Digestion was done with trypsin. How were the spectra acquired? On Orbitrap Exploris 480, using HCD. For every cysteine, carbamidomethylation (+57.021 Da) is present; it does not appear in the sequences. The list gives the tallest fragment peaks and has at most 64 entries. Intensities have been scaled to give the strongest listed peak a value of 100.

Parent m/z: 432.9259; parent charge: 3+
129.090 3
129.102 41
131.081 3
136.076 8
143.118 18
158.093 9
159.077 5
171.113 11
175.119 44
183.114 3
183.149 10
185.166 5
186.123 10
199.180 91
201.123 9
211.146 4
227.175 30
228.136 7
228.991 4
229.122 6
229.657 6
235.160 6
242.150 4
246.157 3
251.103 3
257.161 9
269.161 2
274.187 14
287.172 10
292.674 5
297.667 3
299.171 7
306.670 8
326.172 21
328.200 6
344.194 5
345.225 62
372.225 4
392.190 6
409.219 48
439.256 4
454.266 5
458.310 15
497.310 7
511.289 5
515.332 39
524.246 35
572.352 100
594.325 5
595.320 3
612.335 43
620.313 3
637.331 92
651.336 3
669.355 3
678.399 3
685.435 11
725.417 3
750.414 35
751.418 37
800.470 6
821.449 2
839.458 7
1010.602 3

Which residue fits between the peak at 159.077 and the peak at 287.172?
The peaks are 128.095 apart, matching lysine (K) with residue mass 128.095.

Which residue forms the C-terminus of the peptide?
Arginine (R)

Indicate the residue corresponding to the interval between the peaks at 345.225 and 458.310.
The observed gap, 113.085, agrees with the residue mass of leucine or isoleucine (L/I), 113.084.

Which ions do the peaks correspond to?
175.119 is y1 +R, 274.187 is y2 +V, 345.225 is y3 +A, 458.310 is y4 +L, 229.657 is y4++, 515.332 is y5 +G, 572.352 is y6 +G, 685.435 is y7 +L, 800.470 is y8 +D, 1010.602 is y10 +PI, 159.077 is b2 +TG, 287.172 is b3 +K, 497.310 is b5 +PI, 612.335 is b6 +D, 306.670 is b6++, 725.417 is b7 +L, 839.458 is b9 +GG, 158.093 is y1-NH3, 257.161 is y2-NH3, 328.200 is y3-NH3, 269.161 is b3-H2O, 594.325 is b6-H2O, 595.320 is b6-NH3, 297.667 is b6-H2O++, 821.449 is b9-H2O, 131.081 is a2, 143.118 is LG-CO internal, 171.113 is LG internal, 183.149 is PI-CO internal, 186.123 is GK internal, 211.146 is PI internal, 228.136 is LGG internal, 242.150 is GLA internal, 299.171 is GGLA internal, 326.172 is PID internal, 439.256 is PIDL internal, 454.266 is KPID internal

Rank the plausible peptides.
TGKPIDLGGLAVR
Chance of being right: 0.99